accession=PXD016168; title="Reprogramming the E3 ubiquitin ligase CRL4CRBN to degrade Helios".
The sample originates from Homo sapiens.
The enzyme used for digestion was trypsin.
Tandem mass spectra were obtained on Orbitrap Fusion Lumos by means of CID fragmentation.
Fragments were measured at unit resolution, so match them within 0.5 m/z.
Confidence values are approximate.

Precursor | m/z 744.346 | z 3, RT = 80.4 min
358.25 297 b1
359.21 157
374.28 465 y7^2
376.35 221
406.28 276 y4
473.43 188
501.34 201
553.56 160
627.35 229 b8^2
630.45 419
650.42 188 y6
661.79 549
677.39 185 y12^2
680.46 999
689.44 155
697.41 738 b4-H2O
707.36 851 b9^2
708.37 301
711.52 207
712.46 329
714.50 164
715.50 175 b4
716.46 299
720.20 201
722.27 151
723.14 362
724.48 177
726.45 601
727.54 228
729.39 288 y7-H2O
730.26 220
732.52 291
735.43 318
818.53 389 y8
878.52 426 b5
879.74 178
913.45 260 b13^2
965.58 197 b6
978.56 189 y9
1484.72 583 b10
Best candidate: (tmt)-QPPYYSC(cam)QC(cam)APPFSGSR
Chance of being right: 99%
Runners-up: none close
Elemental formula: C95[13C]4H144N25[15N]O29S2
Calculated monoisotopic mass: 2230.0138 Da
Share of listed intensity explained: 45%
Cleavages seen: 9 of 16
Protein match: Neurogenic locus notch homolog protein 2 (NOTCH2, Q04721)
Protein positions: 1394-1410
Protein's organism: Homo sapiens
Residues the ladder does not order: P2-Y4, C7-Q8, P12-F13, S14-R17